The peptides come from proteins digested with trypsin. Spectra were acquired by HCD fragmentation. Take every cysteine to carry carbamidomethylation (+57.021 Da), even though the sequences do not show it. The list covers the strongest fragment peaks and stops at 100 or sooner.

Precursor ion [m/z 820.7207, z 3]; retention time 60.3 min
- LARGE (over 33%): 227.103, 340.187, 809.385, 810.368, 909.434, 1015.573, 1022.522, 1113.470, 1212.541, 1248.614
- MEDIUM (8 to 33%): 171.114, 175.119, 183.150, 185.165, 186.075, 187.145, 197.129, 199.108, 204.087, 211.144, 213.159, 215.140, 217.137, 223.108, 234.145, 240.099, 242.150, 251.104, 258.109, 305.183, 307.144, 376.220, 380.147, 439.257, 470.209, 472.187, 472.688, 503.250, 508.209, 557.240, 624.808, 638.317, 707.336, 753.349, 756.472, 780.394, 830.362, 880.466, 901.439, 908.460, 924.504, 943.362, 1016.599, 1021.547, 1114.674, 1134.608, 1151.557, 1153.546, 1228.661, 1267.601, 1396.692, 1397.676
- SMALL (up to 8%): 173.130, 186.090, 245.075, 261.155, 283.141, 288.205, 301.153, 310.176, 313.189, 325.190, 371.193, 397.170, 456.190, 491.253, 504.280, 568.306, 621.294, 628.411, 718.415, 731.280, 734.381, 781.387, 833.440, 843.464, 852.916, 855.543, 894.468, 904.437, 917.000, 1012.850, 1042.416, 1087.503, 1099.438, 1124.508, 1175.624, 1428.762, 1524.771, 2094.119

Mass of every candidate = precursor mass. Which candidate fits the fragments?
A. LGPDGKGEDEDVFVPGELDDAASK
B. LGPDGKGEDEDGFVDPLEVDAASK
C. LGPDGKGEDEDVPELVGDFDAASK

The answer is C.

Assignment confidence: 0.99
Assigned peaks:
810.368  y8
909.434  y9
1022.522  y10
1212.541  b12
1248.614  y12
1113.470  b11
340.187  internal PEL
624.808  y12++
557.240  b11++
171.114  b2
376.220  y4
638.317  y6
753.349  y7
1151.557  y11
258.109  internal DAA
503.250  y10-NH3++
439.257  internal VPEL
234.145  y2
305.183  y3
491.253  y5
301.153  internal DGK
568.306  b6
397.170  y8-NH3++
621.294  y6-NH3